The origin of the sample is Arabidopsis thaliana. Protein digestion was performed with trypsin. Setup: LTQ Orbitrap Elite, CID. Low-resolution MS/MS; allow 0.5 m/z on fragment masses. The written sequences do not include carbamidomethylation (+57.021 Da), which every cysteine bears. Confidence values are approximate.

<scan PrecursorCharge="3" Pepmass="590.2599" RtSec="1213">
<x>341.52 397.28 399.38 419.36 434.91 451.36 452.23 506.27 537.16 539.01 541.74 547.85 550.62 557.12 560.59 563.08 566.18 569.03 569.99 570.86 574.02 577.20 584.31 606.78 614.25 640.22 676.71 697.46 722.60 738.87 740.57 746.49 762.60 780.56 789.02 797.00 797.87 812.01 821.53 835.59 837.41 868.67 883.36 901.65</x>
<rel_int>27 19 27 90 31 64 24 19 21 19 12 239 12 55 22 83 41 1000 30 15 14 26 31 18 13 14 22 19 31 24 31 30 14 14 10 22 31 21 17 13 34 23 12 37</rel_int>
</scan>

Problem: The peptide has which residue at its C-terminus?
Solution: Lysine, symbol K.

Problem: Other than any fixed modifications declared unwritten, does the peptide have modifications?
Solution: Yes, it carries cyclisation to pyroglutamate on the N-terminus, oxidation on M10 and oxidation on M11.

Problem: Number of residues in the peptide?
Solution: Peptide length = 15 residues.

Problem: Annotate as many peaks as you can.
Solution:
  399.38 b7(2+)
  434.91 b8(2+)
  451.36 y7(2+)
  537.16 b10(2+)
  566.18 y10(2+)
  722.60 b6-H2O
  740.57 b6
  812.01 b14(2+)
  868.67 b8
  901.65 y7

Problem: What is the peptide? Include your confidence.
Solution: (pyro)-QLREETGAGM(ox)M(ox)DCKK
Est. probability: 0.99

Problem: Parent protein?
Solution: Polyprotein of EF-Ts, chloroplastic (PETs, Q9SZD6), residues 764 to 778 (shared; other genes: 1).

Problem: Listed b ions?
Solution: b6, b7, b8, b10 and b14.